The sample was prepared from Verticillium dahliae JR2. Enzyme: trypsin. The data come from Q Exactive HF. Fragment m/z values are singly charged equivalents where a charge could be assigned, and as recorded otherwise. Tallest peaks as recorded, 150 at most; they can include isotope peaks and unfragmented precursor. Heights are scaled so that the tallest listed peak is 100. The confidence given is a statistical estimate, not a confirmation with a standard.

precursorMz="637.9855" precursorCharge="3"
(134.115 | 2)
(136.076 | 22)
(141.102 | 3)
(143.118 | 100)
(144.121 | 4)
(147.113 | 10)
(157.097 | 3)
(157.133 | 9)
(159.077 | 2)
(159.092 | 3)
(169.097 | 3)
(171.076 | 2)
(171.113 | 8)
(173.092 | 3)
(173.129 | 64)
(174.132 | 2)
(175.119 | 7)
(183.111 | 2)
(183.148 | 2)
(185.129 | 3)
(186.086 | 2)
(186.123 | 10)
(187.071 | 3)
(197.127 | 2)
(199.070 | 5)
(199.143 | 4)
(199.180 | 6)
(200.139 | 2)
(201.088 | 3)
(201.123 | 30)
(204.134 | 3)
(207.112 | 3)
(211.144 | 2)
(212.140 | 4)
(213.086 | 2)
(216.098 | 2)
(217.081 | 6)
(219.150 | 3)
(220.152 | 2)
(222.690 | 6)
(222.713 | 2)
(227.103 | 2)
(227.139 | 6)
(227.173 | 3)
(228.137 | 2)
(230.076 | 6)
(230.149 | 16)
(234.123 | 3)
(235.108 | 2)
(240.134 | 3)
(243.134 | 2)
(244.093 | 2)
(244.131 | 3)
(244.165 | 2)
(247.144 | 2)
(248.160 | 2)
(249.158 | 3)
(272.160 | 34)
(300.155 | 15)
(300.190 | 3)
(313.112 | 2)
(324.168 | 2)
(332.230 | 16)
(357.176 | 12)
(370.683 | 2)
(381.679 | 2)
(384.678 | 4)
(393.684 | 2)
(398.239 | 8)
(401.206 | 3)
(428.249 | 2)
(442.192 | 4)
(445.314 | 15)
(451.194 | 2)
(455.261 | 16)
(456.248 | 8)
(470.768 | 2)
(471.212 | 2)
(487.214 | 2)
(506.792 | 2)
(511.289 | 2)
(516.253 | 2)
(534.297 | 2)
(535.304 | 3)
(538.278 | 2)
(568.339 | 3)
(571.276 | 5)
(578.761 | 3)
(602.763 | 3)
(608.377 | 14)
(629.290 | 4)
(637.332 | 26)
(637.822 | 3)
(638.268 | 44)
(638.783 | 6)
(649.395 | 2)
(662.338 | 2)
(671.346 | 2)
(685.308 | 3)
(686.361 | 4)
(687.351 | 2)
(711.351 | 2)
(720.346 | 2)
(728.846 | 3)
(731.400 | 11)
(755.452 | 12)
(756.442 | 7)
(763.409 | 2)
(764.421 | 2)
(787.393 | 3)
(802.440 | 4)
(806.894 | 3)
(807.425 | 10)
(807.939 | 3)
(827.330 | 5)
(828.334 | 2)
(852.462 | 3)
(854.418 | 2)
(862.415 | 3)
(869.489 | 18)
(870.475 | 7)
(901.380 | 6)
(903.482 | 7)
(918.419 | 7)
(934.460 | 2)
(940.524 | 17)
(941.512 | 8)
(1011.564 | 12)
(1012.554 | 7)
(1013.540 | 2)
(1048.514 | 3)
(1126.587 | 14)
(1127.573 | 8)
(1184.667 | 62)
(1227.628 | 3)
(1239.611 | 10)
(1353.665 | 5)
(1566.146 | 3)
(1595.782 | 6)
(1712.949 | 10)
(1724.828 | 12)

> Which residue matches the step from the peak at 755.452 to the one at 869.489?
Subtraction gives 114.037, which matches the residue mass of asparagine (N) (114.043).

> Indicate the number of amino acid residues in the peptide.
It contains 17 residues.

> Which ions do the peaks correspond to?
- y(1) +K, 147.113
- y(3) +GK, 332.230
- y(4) +L, 445.314
- y(5) +Y, 608.377
- y(6) +F, 755.452
- y(7) +N, 869.489
- y(8) +A, 940.524
- y(8)²⁺, 470.768
- y(9) +A, 1011.564
- y(10) +D, 1126.587
- y(11) +T, 1227.628
- y(12)²⁺ +N, 671.346
- y(13)²⁺ +D, 728.846
- y(15)²⁺ +GV, 806.894
- b(1) +(+57.02)-I, 171.113
- b(2) +E, 300.155
- b(3) +G, 357.176
- b(4) +V, 456.248
- b(5) +D, 571.276
- b(6) +N, 685.308
- b(8) +TD, 901.380
- y(7)-NH3, 852.462
- y(12)-H2O²⁺, 662.338
- y(13)-NH3²⁺, 720.346
- y(15)-NH3, 1595.782
- y(16)-NH3, 1724.828
- y(16)-H2O²⁺, 862.415
- a(1), 143.118
- a(2), 272.160
- a(4), 428.249
- internal-GV, 157.097
- internal-EG-CO, 159.077
- internal-AN, 186.086
- internal-GK, 186.123
- internal-EG, 187.071
- internal-TD-H2O, 199.070
- internal-NT, 216.098
- internal-TD, 217.081
- internal-DN, 230.076
- imm. Y, 136.076
- a(1) iso1, 144.121

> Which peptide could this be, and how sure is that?
(+57.02)-IEGVDNTDAANFYLGKK [85%]

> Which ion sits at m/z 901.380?
The ion at m/z 901.380 is b(8), corresponding to the first 8 residues (IEGVDNTD), charge 1+.

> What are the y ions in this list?
y1, y3, y4, y5, y6, y7, y8, y9, y10, y11, y12, y13 and y15.

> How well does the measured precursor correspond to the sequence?
The calculated value is m/z 637.9864, and the resulting error is -1.4 ppm.